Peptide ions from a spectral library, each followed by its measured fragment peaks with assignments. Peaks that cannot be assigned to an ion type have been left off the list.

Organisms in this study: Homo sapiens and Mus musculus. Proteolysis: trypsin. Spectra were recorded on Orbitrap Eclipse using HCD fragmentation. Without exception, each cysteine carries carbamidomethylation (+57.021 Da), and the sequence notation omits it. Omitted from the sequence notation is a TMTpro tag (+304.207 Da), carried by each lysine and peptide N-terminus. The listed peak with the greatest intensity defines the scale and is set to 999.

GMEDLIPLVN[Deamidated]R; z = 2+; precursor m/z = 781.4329
158.092 90 y1-NH3
175.119 937 y1
183.149 230 IP-CO internal
211.144 382 IP internal
273.119 95 y2-NH3
290.146 92 y2
305.215 165 whole tag
310.213 86 PLV internal
362.236 142 b1
372.188 93 y3-NH3
376.118 77 MED internal
389.214 48 y3
425.240 153 PLVN[Deamidated] internal
493.276 77 b2
582.324 255 y5-NH3
599.351 557 y5
622.319 61 b3
712.435 91 y6
737.345 782 b4
822.436 76 a5
825.519 999 y7
850.429 547 b5
923.520 55 y8-NH3
935.522 50 a6
940.546 190 y8
963.513 297 b6
1069.587 104 y9
1200.623 64 y10
Match confidence: 0.99

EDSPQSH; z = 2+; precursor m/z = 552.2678
156.077 999 y1
198.124 20 PQ-CO internal
225.098 253 y2-H2O
226.118 125 PQ internal
243.109 419 y2
295.140 35 SPQ-H2O internal
305.214 36 whole tag
313.150 67 SPQ internal
353.157 28 y3-H2O
354.141 78 y3-NH3
371.169 16 y3
400.183 23 SPQS internal
406.262 44 a1
434.257 155 b1
450.209 29 y4-H2O
451.193 19 y4-NH3
468.220 170 y4
537.241 28 y5-H2O
543.260 17 prec-H2O²⁺
549.283 584 b2
555.252 66 y5
608.320 112 a3
618.304 202 b3-H2O
636.315 826 b3
670.278 29 y6
715.355 18 b4-H2O
733.368 41 b4
833.430 117 a5
861.425 202 b5
920.459 48 a6
930.447 48 b6-H2O
948.457 51 b6
Match confidence: 0.99

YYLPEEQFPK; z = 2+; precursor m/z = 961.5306
120.080 60 immonium F
136.075 34 immonium Y
199.107 68 PE-CO internal
211.144 27 LP internal
227.102 208 PE internal
258.108 39 EQ internal
305.214 348 whole tag
356.145 145 PEE internal
369.141 32 EEQ-H2O internal
387.151 34 EEQ internal
440.283 375 a1
451.320 233 y1
468.277 909 b1
484.204 130 PEEQ internal
548.372 882 y2
603.346 289 a2
631.276 50 PEEQF internal
631.340 999 b2
695.441 142 y3
716.429 188 a3
744.424 564 b3
942.527 27 a5
952.541 37 y5
970.517 66 b5
1099.561 72 b6
1178.638 102 y7
1227.618 73 b7
Match confidence: 0.99